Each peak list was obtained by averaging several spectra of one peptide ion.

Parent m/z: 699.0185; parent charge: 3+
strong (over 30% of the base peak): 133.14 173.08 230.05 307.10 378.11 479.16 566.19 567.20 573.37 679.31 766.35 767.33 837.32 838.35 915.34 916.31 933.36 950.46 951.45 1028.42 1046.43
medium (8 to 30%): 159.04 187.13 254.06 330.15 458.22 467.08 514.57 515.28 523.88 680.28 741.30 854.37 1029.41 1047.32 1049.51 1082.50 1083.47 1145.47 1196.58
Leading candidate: TGAIDNEMTIVLASISTAC(cam)K (confidence 99%)
Calculated monoisotopic mass: 2094.0337 Da | Residues whose order the peaks leave open: T1-G2, I4-D5, N6-T9, C19-K20
Annotated peaks: 159.04 [b2], 230.05 [b3], 307.10 [y2], 378.11 [y3], 458.22 [b5], 479.16 [y4], 523.88 [b10²⁺], 566.19 [y5], 567.20 [y5+i], 573.37 [b11²⁺], 679.31 [y6], 680.28 [y6+i], 766.35 [y7], 767.33 [y7+i], 837.32 [y8], 838.35 [y8+i], 915.34 [b9-H2O], 916.31 [b9-H2O+i], 933.36 [b9], 950.46 [y9], 951.45 [y9+i], 1028.42 [b10-H2O], 1029.41 [b10-H2O+i], 1046.43 [b10], 1047.32 [b10+i], 1049.51 [y10], 1145.47 [b11]

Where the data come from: The material is from Zea mays. Fragmentation by HCD. Fragment tolerance: 0.5 m/z.